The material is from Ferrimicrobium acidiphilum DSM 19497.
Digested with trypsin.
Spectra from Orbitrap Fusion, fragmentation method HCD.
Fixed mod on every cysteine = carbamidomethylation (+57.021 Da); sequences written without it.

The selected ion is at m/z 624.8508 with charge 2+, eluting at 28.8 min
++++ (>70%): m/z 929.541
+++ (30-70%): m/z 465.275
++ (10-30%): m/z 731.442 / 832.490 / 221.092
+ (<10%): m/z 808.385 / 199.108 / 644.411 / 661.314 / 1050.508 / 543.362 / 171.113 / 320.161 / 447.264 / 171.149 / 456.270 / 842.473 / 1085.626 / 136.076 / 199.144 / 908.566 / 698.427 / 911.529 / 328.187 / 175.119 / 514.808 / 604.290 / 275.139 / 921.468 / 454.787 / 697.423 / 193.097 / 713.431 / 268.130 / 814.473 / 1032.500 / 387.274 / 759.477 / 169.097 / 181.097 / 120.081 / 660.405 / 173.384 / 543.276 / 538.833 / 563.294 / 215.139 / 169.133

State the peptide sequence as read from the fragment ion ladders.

A neutral mass of 1247.687 Da follows from the precursor at m/z 624.8508 with charge 2+.

The y ions, taken from the C-terminus, build up from water plus a proton (19.018):
y1 175.119: +156.101 = R
y3 387.274: +212.155 = perhaps L/I + V (order unknown)
y ion 543.362: +156.088 = perhaps R, or G + V (order unknown)
y ion 644.411: +101.049 = T
y ion 731.442: +87.031 = S
y ion 832.490: +101.048 = T
y ion 929.541: +97.051 = P
y ion 1085.626: +156.085 = perhaps R, or G + V (order unknown)
What is left from the last y ion to MH+: 163.07 = Y

b series, reading in from the N-terminus, initial value a proton (1.007):
b2 221.092: +220.085 = perhaps G + Y (order unknown)
b3 320.161: +99.069 = V

Joining the ladders at b 221.092 and y 1085.626: 57.02 = G

That gives YGVPTST(156.088 Da)(212.155 Da)R; these steps do not settle the rest.

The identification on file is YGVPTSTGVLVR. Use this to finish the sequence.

GV accounts for the 156.088 gap (calc. 156.090).
LV accounts for the 212.155 gap (calc. 212.152).
Whole peptide: calculated 1247.687 Da, measured 1247.687.

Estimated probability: 0.99
Ions assigned: 136.076 -> Imm-Y; 171.113 -> int(PT-CO); 175.119 -> y(1); 181.097 -> int(PT-H2O); 193.097 -> a(2); 199.108 -> int(PT); 221.092 -> b(2); 320.161 -> b(3); 387.274 -> y(3); 456.270 -> y(9)-H2O++; 465.275 -> y(9)++; 514.808 -> y(10)++; 543.276 -> int(PTSTGV); 543.362 -> y(5); 644.411 -> y(6); 713.431 -> y(7)-H2O; 731.442 -> y(7); 814.473 -> y(8)-H2O; 832.490 -> y(8); 911.529 -> y(9)-H2O; 929.541 -> y(9); 1085.626 -> y(11)